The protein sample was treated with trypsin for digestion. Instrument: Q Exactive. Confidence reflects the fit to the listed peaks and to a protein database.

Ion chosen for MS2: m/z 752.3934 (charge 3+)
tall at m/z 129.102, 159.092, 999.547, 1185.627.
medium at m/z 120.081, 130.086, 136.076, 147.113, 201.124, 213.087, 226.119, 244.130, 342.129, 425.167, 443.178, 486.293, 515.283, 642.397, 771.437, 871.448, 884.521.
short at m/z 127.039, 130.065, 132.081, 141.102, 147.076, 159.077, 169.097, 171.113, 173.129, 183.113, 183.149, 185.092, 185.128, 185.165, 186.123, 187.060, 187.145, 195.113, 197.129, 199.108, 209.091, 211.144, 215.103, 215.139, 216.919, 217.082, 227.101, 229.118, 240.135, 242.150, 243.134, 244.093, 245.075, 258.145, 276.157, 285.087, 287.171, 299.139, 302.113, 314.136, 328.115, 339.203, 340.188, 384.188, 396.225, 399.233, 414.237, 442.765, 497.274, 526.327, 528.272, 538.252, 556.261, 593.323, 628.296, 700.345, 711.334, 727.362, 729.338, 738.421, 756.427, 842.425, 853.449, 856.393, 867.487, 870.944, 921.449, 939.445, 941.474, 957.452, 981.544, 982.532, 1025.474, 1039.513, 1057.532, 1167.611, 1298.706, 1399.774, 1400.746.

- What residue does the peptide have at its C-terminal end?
  Lysine, symbol K.

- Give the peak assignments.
  147.113,y1+
276.157,y2+
486.293,y4+
642.397,y5+
771.437,y6+
884.521,y7+
442.765,y7++
999.547,y8+
1185.627,y9+
593.323,y9++
1298.706,y10+
870.944,y14++
229.118,b2+
414.237,b4+
515.283,b5+
258.145,b5++
727.362,b7+
957.452,b9+
129.102,y1-H2O+
130.086,y1-NH3+
867.487,y7-NH3+
981.544,y8-H2O+
1167.611,y9-H2O+
941.474,y16-NH3++
339.203,b3-H2O+
340.188,b3-NH3+
396.225,b4-H2O+
199.108,b4-NH3++
497.274,b5-H2O+
939.445,b9-H2O+
201.124,a2+
159.077,internal GT
183.149,internal PL-CO
185.092,internal PD-CO
186.123,internal KG
187.145,internal TL-CO
197.129,internal TL-H2O
211.144,internal PL
213.087,internal PD
215.139,internal TL
217.082,internal DE-CO
243.134,internal LE
244.130,internal DK
245.075,internal DE
287.171,internal KGT
302.113,internal WD
314.136,internal TPD
342.129,internal PDE
399.233,internal LER
443.178,internal TPDE
556.261,internal PDETL
159.092,immonium W
871.448,y14++ 13C

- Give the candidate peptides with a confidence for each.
  LDKGTPDETLWDLERPLEK [confident, 99%]

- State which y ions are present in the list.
  y1, y2, y4, y5, y6, y7, y8, y9, y10 and y14.

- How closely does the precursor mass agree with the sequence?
  The computed m/z is 752.3900; the error is therefore +4.5 ppm.

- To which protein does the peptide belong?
  threonine--tRNA ligase (AA0117_g922, A0A177DXJ8, Alternaria alternata), residues 127 to 145.